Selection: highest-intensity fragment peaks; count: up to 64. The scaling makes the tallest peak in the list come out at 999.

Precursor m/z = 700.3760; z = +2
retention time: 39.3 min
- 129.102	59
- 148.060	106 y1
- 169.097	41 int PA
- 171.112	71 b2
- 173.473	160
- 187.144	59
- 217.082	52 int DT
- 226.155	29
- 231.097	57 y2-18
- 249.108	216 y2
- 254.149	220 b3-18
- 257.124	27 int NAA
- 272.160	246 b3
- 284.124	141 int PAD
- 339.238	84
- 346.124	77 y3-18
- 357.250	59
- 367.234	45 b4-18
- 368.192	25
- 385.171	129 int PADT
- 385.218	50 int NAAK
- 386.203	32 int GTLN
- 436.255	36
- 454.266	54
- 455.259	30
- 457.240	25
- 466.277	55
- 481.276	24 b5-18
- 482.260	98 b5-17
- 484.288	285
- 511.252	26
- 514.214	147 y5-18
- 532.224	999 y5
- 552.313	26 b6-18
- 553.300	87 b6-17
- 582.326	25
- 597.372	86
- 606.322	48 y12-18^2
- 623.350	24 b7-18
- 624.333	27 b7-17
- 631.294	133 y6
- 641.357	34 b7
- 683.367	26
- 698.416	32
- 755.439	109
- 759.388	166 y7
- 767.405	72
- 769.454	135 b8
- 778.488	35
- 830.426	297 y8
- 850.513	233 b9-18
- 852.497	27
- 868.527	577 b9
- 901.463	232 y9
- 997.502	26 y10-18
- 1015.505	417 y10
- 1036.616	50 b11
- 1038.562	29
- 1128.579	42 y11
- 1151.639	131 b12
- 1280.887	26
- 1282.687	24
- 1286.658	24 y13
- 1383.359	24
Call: IGTLNAAKVPADTE 99%
Modifications: none; Share of listed intensity explained: 79%; Bond coverage: 12 of 13; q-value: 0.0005; Protein's organism: Homo sapiens; Order not fixed by the main ion series: P10-A11

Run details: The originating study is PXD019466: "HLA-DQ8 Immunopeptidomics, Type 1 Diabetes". Sample: Homo sapiens. The peptides went into the measurement without being digested by a protease. The instrument in this experiment was Orbitrap Fusion.